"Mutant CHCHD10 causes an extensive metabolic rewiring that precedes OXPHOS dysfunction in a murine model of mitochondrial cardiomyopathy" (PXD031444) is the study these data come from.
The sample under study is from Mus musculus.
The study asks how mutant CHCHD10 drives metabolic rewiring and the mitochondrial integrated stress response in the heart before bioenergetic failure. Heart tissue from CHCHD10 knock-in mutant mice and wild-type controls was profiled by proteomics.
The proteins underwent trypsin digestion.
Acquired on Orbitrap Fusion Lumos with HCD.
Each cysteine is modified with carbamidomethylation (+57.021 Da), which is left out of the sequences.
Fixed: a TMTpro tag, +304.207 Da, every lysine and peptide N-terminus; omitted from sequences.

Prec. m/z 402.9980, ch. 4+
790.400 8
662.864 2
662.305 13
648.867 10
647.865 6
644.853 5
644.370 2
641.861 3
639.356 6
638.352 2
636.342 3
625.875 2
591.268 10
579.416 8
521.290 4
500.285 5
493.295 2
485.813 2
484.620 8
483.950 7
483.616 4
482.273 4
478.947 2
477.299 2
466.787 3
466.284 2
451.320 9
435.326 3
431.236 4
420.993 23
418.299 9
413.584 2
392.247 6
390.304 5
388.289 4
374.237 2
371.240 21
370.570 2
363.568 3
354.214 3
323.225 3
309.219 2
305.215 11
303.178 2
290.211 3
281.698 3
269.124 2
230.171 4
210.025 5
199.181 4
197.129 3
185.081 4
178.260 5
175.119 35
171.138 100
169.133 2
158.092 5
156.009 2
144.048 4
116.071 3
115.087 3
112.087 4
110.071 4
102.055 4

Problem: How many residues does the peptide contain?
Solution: 8 residues.

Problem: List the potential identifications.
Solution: {"SEKREPVR": "99%"}

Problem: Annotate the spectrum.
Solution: Imm-E at 102.055 | Imm-R-NH3 at 112.087 | y1-NH3 at 158.092 | y1 at 175.119 | tag ion at 305.215 | y3-NH3 at 354.214 | y6+++ at 363.568 | b4+++ at 370.570 | y3 at 371.240 | b1 at 392.247 | b5+++ at 413.584 | b3++ at 477.299 | y4-H2O at 482.273 | a2 at 493.295 | y4 at 500.285 | b2 at 521.290 | y5-NH3 at 639.356

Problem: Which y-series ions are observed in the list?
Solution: y1, y3, y4 and y6.